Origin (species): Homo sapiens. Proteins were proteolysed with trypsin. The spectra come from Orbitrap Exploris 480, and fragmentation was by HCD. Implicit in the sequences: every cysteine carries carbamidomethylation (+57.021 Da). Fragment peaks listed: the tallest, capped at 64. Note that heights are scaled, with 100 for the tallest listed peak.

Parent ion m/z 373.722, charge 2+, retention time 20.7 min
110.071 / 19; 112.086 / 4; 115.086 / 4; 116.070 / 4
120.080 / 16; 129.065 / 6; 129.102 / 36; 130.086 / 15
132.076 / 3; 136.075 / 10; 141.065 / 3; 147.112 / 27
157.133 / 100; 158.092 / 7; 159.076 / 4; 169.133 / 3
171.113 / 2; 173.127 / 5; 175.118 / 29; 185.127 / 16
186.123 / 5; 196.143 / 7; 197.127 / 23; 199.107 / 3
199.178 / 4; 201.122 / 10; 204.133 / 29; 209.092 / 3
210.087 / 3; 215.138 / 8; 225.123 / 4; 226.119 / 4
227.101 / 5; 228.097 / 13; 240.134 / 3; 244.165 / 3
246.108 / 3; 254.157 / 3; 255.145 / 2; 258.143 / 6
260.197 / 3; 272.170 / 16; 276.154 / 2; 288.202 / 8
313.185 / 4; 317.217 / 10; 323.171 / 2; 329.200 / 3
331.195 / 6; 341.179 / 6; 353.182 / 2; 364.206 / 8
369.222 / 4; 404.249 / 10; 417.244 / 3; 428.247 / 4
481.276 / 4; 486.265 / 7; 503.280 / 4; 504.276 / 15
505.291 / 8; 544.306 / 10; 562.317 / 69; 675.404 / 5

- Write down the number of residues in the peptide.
  Residue count: 8.

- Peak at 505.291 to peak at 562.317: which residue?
  A gap of 57.026 fits glycine (G), residue mass 57.021.

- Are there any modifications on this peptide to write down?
  Nope.

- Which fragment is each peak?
  129.102 = y1-H2O+ | 130.086 = y1-NH3+ | 141.065 = internal-GT-H2O | 147.112 = y1+ | 157.133 = a2+ | 159.076 = internal-GT | 171.113 = internal-LG | 173.127 = internal-SI-CO | 185.127 = b2+ | 186.123 = y2-H2O+ | 201.122 = internal-SI | 204.133 = y2+ | 228.097 = internal-GTS-H2O | 240.134 = internal-SIG-H2O | 246.108 = internal-GTS | 258.143 = internal-SIG | 317.217 = y3+ | 329.200 = y7-H2O++ | 404.249 = y4+ | 505.291 = y5+ | 544.306 = y6-H2O+ | 562.317 = y6+ | 675.404 = y7+

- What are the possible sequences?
  * ALGTSIGK	0.99